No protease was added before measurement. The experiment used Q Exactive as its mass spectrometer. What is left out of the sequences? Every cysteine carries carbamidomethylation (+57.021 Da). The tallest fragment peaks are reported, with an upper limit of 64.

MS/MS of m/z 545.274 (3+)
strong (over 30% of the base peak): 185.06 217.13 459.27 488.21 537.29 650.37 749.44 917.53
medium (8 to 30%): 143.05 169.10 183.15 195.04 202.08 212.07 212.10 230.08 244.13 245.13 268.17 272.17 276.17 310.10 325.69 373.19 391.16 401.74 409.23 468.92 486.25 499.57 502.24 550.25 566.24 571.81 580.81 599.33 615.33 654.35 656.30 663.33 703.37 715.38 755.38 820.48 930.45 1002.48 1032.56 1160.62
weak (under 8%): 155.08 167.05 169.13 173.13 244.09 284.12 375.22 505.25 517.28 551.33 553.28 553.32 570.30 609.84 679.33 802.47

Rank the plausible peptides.
#1 DNPFQDPAVIQHRP, 99%

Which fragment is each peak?
y8 = 917.53 | y5 = 650.37 | y4 = 537.29 | y8++ = 459.27 | int PF-CO = 217.13 | int PFQD = 488.21 | y6 = 749.44 | y9 = 1032.56 | y3 = 409.23 | int PF = 245.13 | b2 = 230.08 | y7 = 820.48 | int PFQDPA = 656.30 | y11++ = 654.35 | int PFQ = 373.19 | int PA = 169.10 | y10++ = 580.81 | y12+++ = 468.92 | b3-NH3 = 310.10 | y10 = 1160.62 | int FQD = 391.16 | y2 = 272.17 | y10-H2O++ = 571.81 | a2 = 202.08 | y5++ = 325.69 | int PAV = 268.17 | int NP = 212.10 | b2-H2O = 212.07 | y6++ = 375.22 | int QD = 244.09 | int DPA = 284.12